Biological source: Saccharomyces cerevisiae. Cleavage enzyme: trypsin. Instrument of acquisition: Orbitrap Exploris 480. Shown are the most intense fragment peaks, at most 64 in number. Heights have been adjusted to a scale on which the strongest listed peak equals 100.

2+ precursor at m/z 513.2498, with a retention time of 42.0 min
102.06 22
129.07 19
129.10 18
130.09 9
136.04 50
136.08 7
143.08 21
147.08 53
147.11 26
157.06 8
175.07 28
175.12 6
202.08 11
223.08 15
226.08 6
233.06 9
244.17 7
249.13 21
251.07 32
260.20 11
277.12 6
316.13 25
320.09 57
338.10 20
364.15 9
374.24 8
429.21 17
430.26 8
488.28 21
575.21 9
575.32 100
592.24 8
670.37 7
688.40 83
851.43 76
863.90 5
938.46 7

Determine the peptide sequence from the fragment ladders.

Precursor neutral mass is 1024.485 Da (m/z 513.2498, charge state 2+).

y ions in order from the C-terminus, measured from water plus a proton (19.018):
y1 147.11: +128.09 = K
y2 260.20: +113.09 = L/I
y3 374.24: +114.04 = N
y4 488.28: +114.04 = N
y5 575.32: +87.04 = S
y6 688.40: +113.08 = L/I
y7 851.43: +163.03 = M(+31.99)
y8 938.46: +87.03 = S
Last y ion to MH+: 87.03 = S

Reading the b ions from the N-terminus, with a proton (1.007) as the start:
b2 175.07: +174.06 = a gap consistent with S + S
b3 338.10: +163.03 = M(+31.99)

It matches SSM(+31.99)LSNNIK, which is 1024.486 Da by calculation. The ladders do not distinguish L from I.

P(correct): 0.90
Labelled peaks: 129.10 = y1-H2O+; 130.09 = y1-NH3+; 147.08 = a2+; 147.11 = y1+; 157.06 = b2-H2O+; 175.07 = b2+; 202.08 = internal SN; 223.08 = internal SM(+31.99)-CO; 233.06 = internal SM(+31.99)-H2O; 251.07 = internal SM(+31.99); 260.20 = y2+; 316.13 = internal SNN; 320.09 = b3-H2O+; 338.10 = b3+; 364.15 = internal SM(+31.99)L; 374.24 = y3+; 429.21 = internal LSNN; 488.28 = y4+; 575.32 = y5+; 688.40 = y6+; 851.43 = y7+; 938.46 = y8+